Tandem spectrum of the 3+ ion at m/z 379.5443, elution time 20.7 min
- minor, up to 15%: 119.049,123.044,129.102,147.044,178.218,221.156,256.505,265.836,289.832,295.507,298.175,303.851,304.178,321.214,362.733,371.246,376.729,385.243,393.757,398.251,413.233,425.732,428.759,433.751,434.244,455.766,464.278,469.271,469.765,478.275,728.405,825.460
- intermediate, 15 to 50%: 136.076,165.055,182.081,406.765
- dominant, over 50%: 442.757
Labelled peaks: 182.081 is y1 +Y, 221.156 is b3²⁺ +RKR, 321.214 is b5²⁺ +LS, 385.243 is b6²⁺ +Q, 442.757 is b7²⁺ +D, 478.275 is b8²⁺ +A, 376.729 is b6-NH3²⁺, 433.751 is b7-H2O²⁺, 434.244 is b7-NH3²⁺, 469.271 is b8-H2O²⁺, 469.765 is b8-NH3²⁺, 136.076 is Imm-Y
Suggested sequence: RKRLSQDAY (prob. 99%)
PTMs: none
Monoisotopic mass: 1135.6098 Da
Error: +1.1 ppm
Share of listed intensity explained: 68%
Measured neutral mass: 1135.611 Da
Order taken from the database: R1-R3, L4-S5

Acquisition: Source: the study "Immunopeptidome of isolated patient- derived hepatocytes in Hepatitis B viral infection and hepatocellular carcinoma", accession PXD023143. Sampled organism(s): Homo sapiens. Conditions of this sample: extract: HLA-I bound peptides (immunoprecipitation). The analysis was done without digesting the sample with a protease. For these measurements the instrument was Orbitrap Fusion Lumos and fragmentation was done by HCD.